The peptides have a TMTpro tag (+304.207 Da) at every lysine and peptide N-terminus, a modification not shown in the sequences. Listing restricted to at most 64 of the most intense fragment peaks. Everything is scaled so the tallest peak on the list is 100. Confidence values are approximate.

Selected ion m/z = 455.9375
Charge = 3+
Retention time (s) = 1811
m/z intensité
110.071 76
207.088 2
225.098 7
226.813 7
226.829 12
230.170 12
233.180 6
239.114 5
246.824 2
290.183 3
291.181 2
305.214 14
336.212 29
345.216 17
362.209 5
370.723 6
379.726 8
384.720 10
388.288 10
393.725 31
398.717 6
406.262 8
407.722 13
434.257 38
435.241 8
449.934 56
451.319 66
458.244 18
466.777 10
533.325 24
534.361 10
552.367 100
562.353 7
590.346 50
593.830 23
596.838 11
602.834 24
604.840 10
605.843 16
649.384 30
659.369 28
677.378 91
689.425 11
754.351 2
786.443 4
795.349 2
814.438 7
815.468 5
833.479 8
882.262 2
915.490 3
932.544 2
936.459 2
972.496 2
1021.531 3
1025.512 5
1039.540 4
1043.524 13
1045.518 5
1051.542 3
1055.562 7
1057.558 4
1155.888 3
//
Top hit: EVGSHTK [almost certain]
Elemental formula: C47[13C]14H102N12[15N]4O18
Theoretical neutral mass: 1364.7909 Da
Error: -0.2 ppm
Intensity explained: 75%
Backbone bonds with an ion: 6 of 6
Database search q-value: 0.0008
Protein's organism: Bdellovibrio bacteriovorus
Order not fixed by the main ion series: none
Fragment ions: 110.071: immonium H, 207.088: int SH-H2O, 225.098: int SH, 239.114: int HT, 305.214: cleaved tag, 336.212: y3-H2O^2, 345.216: y3^2, 379.726: y4-H2O^2, 398.717: b5-H2O^2, 406.262: a1, 407.722: b5^2, 434.257: b1, 449.934: precursor-H2O^3, 451.319: y1, 458.244: b6^2, 466.777: y6^2, 533.325: b2, 534.361: y2-H2O, 552.367: y2, 562.353: a3, 590.346: b3, 649.384: a4, 659.369: b4-H2O, 677.378: b4, 689.425: y3, 786.443: a5, 814.438: b5, 815.468: y5-H2O, 833.479: y5, 915.490: b6, 932.544: y6

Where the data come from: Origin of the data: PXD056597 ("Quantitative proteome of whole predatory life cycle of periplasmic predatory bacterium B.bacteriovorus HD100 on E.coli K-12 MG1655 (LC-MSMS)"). The sample under study is from Bdellovibrio bacteriovorus HD100. Recorded for this sample: strain: HD100 and K-12 MG1655; material: cell pellet; genotype: wild type; medium: Ca/HEPES buffer. The peptides come from proteins digested with trypsin. Measured on Orbitrap Fusion Lumos.